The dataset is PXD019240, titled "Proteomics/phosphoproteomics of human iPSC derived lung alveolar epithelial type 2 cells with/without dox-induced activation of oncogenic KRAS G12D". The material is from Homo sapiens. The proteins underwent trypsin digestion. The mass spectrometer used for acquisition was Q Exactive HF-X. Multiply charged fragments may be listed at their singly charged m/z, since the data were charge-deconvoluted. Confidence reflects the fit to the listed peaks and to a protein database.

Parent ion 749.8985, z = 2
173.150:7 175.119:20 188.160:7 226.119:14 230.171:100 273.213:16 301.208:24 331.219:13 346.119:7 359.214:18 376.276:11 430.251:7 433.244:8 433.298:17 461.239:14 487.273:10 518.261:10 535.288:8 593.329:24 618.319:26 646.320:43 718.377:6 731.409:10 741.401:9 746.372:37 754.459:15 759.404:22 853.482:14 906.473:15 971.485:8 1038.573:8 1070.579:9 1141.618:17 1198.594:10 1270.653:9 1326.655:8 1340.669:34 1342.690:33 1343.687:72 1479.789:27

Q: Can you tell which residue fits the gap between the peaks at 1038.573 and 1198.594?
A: A difference of 160.021 is observed; it matches cysteine (C) with carbamidomethylation, residue mass 160.031.

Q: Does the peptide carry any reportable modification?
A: Yes. To be listed: a TMT 6/10/11-plex tag on the N-terminus, carbamidomethylation on C2, carbamidomethylation on C7 and a TMT 6/10/11-plex tag on K9.

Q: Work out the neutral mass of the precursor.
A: 1497.782 Da; that is (m/z − 1.00728) times 2.

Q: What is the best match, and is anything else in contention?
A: [TMT6plex]-AC[Carbamidomethyl]GQIFC[Carbamidomethyl]GK[TMT6plex]
Match probability: 0.99

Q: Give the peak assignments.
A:
| m/z | ion |
|---|---|
| 230.171 | cleaved tag |
| 273.213 | a1 |
| 301.208 | b1 |
| 346.119 | internal-C[Carbamidomethyl]GQ |
| 376.276 | y1 |
| 433.244 | a2 |
| 433.298 | y2 |
| 461.239 | b2 |
| 518.261 | b3 |
| 593.329 | y3 |
| 646.320 | b4 |
| 731.409 | a5 |
| 759.404 | b5 |
| 853.482 | y5 |
| 906.473 | b6 |
| 1038.573 | y7 |
| 1198.594 | y8 |